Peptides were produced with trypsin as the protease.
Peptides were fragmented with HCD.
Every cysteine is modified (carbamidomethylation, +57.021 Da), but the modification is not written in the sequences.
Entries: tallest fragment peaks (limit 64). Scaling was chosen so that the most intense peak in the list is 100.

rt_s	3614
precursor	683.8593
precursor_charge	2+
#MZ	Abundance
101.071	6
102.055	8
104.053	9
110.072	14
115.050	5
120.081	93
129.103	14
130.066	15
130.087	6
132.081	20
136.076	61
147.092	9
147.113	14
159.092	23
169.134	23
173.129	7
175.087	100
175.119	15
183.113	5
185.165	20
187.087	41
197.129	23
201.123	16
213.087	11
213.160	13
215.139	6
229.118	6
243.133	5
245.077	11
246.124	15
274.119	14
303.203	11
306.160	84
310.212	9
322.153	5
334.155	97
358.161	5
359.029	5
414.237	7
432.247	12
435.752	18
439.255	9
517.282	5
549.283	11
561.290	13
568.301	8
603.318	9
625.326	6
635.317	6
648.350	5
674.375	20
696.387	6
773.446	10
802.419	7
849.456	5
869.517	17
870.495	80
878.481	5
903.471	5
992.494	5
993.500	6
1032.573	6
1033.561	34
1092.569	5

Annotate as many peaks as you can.
147.11 y(1)
303.20 y(3)
432.25 y(4)
561.29 y(5)
674.38 y(6)
773.45 y(7)
870.50 y(8)
435.75 y(8) 2+
1033.56 y(9)
517.28 y(9) 2+
334.16 b(2)
129.10 y(1)-H2O
130.09 y(1)-NH3
414.24 y(4)-H2O
306.16 a(2)
169.13 int(PV-CO)
185.17 int(VI-CO)
197.13 int(PV)
213.16 int(VI)
215.14 int(IE-CO)
243.13 int(IE)
310.21 int(PVI)
439.26 int(PVIE)
568.30 int(PVIEQ[Deamidated])
625.33 int(PVIEQ[Deamidated]G)
102.06 imm. E
120.08 imm. F
136.08 imm. Y
159.09 imm. W

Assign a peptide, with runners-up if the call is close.
FWYPVIEQ[Deamidated]GVK
Assignment confidence: 0.99

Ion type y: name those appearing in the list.
y1, y3, y4, y5, y6, y7, y8 and y9.

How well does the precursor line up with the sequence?
The theoretical value, m/z 683.8557, yields a relative error of +5.2 ppm.